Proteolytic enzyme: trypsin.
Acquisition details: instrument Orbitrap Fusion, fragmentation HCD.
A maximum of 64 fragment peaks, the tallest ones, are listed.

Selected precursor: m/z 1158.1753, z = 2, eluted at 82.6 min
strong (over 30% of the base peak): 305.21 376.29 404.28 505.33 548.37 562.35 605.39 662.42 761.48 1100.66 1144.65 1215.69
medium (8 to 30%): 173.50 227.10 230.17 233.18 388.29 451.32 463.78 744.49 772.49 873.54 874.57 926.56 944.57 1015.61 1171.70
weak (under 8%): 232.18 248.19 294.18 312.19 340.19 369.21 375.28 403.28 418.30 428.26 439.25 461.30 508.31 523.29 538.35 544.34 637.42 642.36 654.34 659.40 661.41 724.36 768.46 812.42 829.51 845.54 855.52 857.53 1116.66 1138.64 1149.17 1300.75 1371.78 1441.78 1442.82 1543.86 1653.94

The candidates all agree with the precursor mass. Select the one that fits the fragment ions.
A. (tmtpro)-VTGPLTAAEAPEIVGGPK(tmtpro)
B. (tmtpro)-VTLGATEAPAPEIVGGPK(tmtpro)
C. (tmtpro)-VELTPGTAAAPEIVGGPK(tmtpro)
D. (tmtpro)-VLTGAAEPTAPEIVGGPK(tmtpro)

It's A: (tmtpro)-VTGPLTAAEAPEIVGGPK(tmtpro).

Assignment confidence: very high
Fragment matches: internal PE 227.10 | internal PLT-H2O 294.18 | cleaved tag 305.21 | internal PLT 312.19 | internal PEI 340.19 | internal TGPL 369.21 | a_1+ 376.29 | b_1+ 404.28 | internal PEIV 439.25 | y_1+ 451.32 | b_2+ 505.33 | b_3-H2O+ 544.34 | y_2+ 548.37 | b_3+ 562.35 | y_3+ 605.39 | y_10-NH3++ 642.36 | b_4+ 659.40 | y_4+ 662.42 | a_5+ 744.49 | y_5+ 761.48 | b_5+ 772.49 | a_6+ 845.54 | b_6-H2O+ 855.52 | y_6-NH3+ 857.53 | b_6+ 873.54 | y_6+ 874.57 | b_7-H2O+ 926.56 | b_7+ 944.57 | b_8+ 1015.61 | y_8+ 1100.66 | a_9+ 1116.66 | b_9+ 1144.65 | parent-H2O++ 1149.17 | y_9+ 1171.70 | b_10+ 1215.69 | y_10+ 1300.75 | y_11+ 1371.78 | b_12+ 1441.78 | y_12+ 1442.82 | y_13+ 1543.86 | b_14+ 1653.94